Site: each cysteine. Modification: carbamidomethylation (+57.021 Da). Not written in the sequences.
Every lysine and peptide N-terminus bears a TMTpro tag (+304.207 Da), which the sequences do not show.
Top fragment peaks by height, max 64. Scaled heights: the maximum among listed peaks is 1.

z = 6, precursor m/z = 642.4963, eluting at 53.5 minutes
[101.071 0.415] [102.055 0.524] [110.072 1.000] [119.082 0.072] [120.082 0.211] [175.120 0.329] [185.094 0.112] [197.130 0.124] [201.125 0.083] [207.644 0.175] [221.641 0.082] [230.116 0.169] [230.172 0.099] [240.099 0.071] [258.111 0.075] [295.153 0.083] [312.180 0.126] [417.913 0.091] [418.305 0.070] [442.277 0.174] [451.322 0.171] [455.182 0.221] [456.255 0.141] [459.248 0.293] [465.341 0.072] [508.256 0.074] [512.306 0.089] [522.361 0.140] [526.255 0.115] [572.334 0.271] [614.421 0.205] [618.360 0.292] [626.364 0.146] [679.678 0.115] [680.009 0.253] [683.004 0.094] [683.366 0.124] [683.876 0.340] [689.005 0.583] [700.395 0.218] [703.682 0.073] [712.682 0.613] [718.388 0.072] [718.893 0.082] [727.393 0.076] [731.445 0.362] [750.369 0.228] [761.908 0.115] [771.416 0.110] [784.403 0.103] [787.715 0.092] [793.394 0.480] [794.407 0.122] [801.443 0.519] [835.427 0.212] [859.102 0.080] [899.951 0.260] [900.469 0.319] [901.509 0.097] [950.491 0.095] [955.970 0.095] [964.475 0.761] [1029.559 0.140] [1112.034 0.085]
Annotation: y1 +R at 175.120, y2 +H at 312.180, y3 +F at 459.248, y4 +L at 572.334, y5 +Q at 700.395, y6 +T at 801.443, y8 +EV at 1029.559, b1 +H at 442.277, b1++ at 221.641, b6++ at 512.306, b8++ +LD at 626.364, b8+++ at 417.913, b9++ +D at 683.876, b9+++ at 456.255, b10++ +S at 727.393, b12++ +SE at 835.427, b13++ +E at 899.951, b14++ +E at 964.475, b15+++ +H at 689.005, b16+++ +A at 712.682, b17+++ +I at 750.369, b18+++ +E at 793.394, y2-NH3 at 295.153, y5-NH3 at 683.366, b10-H2O++ at 718.388, b11-H2O++ at 761.908, b14-NH3++ at 955.970, int VT at 201.125, int TQ at 230.116, int QE-H2O at 240.099, int QE at 258.111, Q immonium at 101.071, E immonium at 102.055, H immonium at 110.072, F immonium at 120.082, b10-H2O++ iso1 at 718.893
Top hit: HLNRPTLDDSSEEEHAIEITTQEVTQLFHR - 99%
Modifications: only the fixed ones
Share of listed intensity explained: 70%
Cleavages seen: 19 of 29
Protein match: Syntaxin-16 (Stx16, Q8BVI5)
Protein positions: 106-135
Order not shown by the fragments: L2-T6, L7-D8, S11-E12, I19-Q22, E23-V24

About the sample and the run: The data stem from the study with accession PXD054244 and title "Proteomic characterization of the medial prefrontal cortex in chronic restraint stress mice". Organism(s): Mus musculus. Experimental condition: material: medial prefrontal cortex. For digestion, trypsin was used. Which instrument? Orbitrap Fusion Lumos.